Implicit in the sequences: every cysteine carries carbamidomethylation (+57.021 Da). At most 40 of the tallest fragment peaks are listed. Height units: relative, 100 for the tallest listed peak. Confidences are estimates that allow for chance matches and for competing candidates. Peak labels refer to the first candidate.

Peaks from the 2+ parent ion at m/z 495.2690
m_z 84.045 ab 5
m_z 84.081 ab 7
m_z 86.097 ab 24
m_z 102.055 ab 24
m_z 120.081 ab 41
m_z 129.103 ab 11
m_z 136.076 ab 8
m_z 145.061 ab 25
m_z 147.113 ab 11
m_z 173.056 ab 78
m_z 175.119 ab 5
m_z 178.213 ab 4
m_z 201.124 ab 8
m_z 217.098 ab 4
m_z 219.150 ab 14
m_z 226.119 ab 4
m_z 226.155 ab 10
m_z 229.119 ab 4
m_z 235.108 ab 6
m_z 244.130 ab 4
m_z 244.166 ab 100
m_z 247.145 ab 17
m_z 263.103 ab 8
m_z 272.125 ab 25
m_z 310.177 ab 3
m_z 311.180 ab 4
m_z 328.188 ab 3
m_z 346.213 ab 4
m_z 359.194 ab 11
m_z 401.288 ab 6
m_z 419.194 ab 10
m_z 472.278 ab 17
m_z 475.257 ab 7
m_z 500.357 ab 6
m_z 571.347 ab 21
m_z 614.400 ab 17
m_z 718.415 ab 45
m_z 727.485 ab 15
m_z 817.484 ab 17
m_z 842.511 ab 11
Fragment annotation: -
Shortlist: unassigned

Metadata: The biological source of the sample is Borreliella burgdorferi. Sample conditions: run type: fraction series; strain: B31-5A4; extract: total proteome, high pH reversed-phase fractionation; fraction: fraction 9.